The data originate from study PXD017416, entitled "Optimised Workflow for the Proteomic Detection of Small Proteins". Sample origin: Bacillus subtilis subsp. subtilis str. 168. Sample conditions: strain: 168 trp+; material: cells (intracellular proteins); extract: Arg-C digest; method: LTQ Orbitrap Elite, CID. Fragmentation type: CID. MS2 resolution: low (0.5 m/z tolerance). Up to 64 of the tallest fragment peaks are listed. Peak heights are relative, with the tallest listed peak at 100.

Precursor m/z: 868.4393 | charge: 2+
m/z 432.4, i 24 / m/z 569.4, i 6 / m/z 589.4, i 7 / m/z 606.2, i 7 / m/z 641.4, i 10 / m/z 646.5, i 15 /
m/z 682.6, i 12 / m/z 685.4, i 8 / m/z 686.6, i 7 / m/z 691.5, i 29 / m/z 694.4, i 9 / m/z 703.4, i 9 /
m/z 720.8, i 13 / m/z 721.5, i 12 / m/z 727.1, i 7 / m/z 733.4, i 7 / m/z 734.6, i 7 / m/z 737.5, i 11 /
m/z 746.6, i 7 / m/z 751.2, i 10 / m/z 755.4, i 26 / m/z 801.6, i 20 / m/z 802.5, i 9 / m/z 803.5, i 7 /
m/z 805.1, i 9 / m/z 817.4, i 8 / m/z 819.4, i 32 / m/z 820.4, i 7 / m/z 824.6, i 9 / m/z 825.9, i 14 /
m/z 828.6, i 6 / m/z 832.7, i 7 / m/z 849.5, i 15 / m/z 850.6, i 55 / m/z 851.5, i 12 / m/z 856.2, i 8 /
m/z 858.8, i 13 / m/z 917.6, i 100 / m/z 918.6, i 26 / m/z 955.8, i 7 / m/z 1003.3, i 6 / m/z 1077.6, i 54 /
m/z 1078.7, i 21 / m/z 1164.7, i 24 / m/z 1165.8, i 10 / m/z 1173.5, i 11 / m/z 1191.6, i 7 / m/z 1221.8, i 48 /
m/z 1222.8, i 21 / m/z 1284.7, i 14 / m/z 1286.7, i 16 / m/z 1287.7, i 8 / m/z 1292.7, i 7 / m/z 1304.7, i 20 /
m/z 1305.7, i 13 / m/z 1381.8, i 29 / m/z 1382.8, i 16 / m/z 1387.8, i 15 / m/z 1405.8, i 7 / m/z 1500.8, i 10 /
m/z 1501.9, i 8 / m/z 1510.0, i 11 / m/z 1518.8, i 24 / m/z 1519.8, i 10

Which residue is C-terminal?
Alanine, i.e. A.

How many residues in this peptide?
Its length is 17 residues.

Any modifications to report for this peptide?
Yes. Reportable: carbamidomethylation on C5 and carbamidomethylation on C8.

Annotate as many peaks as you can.
432.4 is y4, 646.5 is y6 +TI, 733.4 is y7 +S, 917.6 is y9 +PS, 1077.6 is y10 +C(+57.02), 1164.7 is y11 +S, 1221.8 is y12 +G, 1381.8 is y13 +C(+57.02), 691.5 is y13++, 727.1 is y14++ +A, 755.4 is y15++ +G, 819.4 is b8, 1191.6 is b12, 1304.7 is b13 +I, 1405.8 is b14 +T, 1518.8 is b15 +L, 746.6 is y15-H2O++, 641.4 is b7-H2O, 1173.5 is b12-H2O, 1286.7 is b13-H2O, 1387.8 is b14-H2O, 1500.8 is b15-H2O, 820.4 is b8 isotope, 918.6 is y9 isotope, 1078.7 is y10 isotope, 1165.8 is y11 isotope, 1222.8 is y12 isotope, 1287.7 is b13-H2O isotope, 1305.7 is b13 isotope, 1382.8 is y13 isotope, 1501.9 is b15-H2O isotope, 1519.8 is b15 isotope

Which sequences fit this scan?
* LLGAC(+57.02)GSC(+57.02)PSSTITLKA: very strong, 99%

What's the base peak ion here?
At m/z 917.6 the ion is y9, which denotes the last 9 residues (PSSTITLKA), charge 1+.

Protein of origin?
Putative nitrogen fixation protein YutI (yutI, O32119), residues 75 to 91; it is shared, with other genes numbering 1.